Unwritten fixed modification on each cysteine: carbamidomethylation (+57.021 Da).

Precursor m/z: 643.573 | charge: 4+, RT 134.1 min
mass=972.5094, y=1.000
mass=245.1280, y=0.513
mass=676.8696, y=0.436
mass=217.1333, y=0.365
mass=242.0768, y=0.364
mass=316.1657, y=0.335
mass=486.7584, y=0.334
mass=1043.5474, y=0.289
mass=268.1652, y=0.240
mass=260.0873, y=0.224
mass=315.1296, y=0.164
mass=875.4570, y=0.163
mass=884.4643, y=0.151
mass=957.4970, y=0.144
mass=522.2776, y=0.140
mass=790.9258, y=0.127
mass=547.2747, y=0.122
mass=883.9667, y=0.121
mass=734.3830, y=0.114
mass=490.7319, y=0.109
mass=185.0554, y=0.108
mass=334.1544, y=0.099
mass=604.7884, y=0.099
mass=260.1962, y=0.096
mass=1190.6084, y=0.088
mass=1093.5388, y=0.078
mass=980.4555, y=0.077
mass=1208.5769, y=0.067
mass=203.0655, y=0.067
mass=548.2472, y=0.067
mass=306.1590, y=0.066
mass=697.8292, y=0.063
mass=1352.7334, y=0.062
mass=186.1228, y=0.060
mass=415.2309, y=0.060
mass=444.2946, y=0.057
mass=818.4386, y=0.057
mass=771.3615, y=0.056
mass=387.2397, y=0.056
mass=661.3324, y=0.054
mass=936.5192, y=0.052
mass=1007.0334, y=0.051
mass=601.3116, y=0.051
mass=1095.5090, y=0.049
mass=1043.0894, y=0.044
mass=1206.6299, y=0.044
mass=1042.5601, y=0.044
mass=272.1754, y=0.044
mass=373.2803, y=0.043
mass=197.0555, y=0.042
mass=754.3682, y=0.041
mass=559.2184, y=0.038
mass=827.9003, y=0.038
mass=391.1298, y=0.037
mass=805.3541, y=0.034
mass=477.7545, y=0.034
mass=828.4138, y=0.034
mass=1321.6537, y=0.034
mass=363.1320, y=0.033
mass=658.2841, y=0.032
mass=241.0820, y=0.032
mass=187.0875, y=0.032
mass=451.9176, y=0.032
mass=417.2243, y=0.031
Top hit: N(deam)SGMPAVFWLDPYRPHEAELIK
Confidence: 98%
Calculated monoisotopic mass: 2570.2628 Da
Bonds covered: 13 of 21
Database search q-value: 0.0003
Organism: Cupriavidus metallidurans
Residues the ladder does not order: N1-S2, P12-R14, P15-E19, I21-K22
What each peak is:
mass=972.5094, y=1.000, label=n/a
mass=245.1280, y=0.513, label=n/a
mass=676.8696, y=0.436, label=y11 2+
mass=217.1333, y=0.365, label=n/a
mass=242.0768, y=0.364, label=b3-H2O
mass=316.1657, y=0.335, label=n/a
mass=486.7584, y=0.334, label=n/a
mass=1043.5474, y=0.289, label=n/a
mass=268.1652, y=0.240, label=int. PAV
mass=260.0873, y=0.224, label=b3
mass=315.1296, y=0.164, label=n/a
mass=875.4570, y=0.163, label=y14-NH3 2+
mass=884.4643, y=0.151, label=y14 2+ isotope
mass=957.4970, y=0.144, label=y15 2+
mass=522.2776, y=0.140, label=n/a
mass=790.9258, y=0.127, label=y13 2+
mass=547.2747, y=0.122, label=n/a
mass=883.9667, y=0.121, label=y14 2+
mass=734.3830, y=0.114, label=y12 2+
mass=490.7319, y=0.109, label=n/a
mass=185.0554, y=0.108, label=b2-H2O
mass=334.1544, y=0.099, label=n/a
mass=604.7884, y=0.099, label=n/a
mass=260.1962, y=0.096, label=y2
mass=1190.6084, y=0.088, label=n/a
mass=1093.5388, y=0.078, label=n/a
mass=980.4555, y=0.077, label=n/a
mass=1208.5769, y=0.067, label=n/a
mass=203.0655, y=0.067, label=b2
mass=548.2472, y=0.067, label=n/a
mass=306.1590, y=0.066, label=n/a
mass=697.8292, y=0.063, label=n/a
mass=1352.7334, y=0.062, label=y11
mass=186.1228, y=0.060, label=n/a
mass=415.2309, y=0.060, label=int. PAVF
mass=444.2946, y=0.057, label=n/a
mass=818.4386, y=0.057, label=n/a
mass=771.3615, y=0.056, label=b20 3+
mass=387.2397, y=0.056, label=n/a
mass=661.3324, y=0.054, label=n/a
mass=936.5192, y=0.052, label=y8
mass=1007.0334, y=0.051, label=y16 2+
mass=601.3116, y=0.051, label=int. PAVFW
mass=1095.5090, y=0.049, label=n/a
mass=1043.0894, y=0.044, label=n/a
mass=1206.6299, y=0.044, label=n/a
mass=1042.5601, y=0.044, label=y17 2+
mass=272.1754, y=0.044, label=n/a
mass=373.2803, y=0.043, label=y3
mass=197.0555, y=0.042, label=n/a
mass=754.3682, y=0.041, label=n/a
mass=559.2184, y=0.038, label=b6
mass=827.9003, y=0.038, label=n/a
mass=391.1298, y=0.037, label=b4
mass=805.3541, y=0.034, label=b8
mass=477.7545, y=0.034, label=n/a
mass=828.4138, y=0.034, label=n/a
mass=1321.6537, y=0.034, label=n/a
mass=363.1320, y=0.033, label=a4
mass=658.2841, y=0.032, label=b7
mass=241.0820, y=0.032, label=n/a
mass=187.0875, y=0.032, label=n/a
mass=451.9176, y=0.032, label=n/a
mass=417.2243, y=0.031, label=int. PYR

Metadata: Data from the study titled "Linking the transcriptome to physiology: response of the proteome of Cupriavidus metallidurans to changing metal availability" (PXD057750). Sample source (organism): Cupriavidus metallidurans CH34. Sample details: medium: Tris-buffered mineral salt medium with sodium gluconate. Proteins were proteolysed with trypsin. MS/MS on Orbitrap Exploris 480, fragmentation by HCD.